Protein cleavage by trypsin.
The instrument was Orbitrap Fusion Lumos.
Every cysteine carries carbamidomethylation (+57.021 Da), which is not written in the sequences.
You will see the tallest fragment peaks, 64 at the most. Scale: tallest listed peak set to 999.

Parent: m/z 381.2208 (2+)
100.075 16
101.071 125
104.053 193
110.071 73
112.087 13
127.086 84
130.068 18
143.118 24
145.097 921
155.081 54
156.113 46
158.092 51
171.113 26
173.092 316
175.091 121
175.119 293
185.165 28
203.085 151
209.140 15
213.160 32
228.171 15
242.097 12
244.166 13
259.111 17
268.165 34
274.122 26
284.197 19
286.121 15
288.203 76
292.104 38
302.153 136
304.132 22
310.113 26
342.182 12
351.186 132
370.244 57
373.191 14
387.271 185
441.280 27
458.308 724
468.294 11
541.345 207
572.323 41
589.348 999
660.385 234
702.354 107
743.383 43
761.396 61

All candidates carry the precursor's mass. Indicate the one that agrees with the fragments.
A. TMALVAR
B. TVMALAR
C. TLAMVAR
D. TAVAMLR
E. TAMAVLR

Option E.

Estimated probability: 0.99
Marked peaks: immonium M (104.053); immonium R-NH3 (112.087); int(AV-CO) (143.118); a2 (145.097); b2-H2O (155.081); y1-NH3 (158.092); int(AV) (171.113); b2 (173.092); int(AM-CO) (175.091); y1 (175.119); int(VL-CO) (185.165); int(AM) (203.085); int(VL) (213.160); int(AMA) (274.122); int(AVL) (284.197); b3-H2O (286.121); y2 (288.203); int(MAV) (302.153); b3 (304.132); y3-NH3 (370.244); int(AMAV) (373.191); y3 (387.271); y4-NH3 (441.280); y4 (458.308); y5-NH3 (572.323); y5 (589.348); y6 (660.385)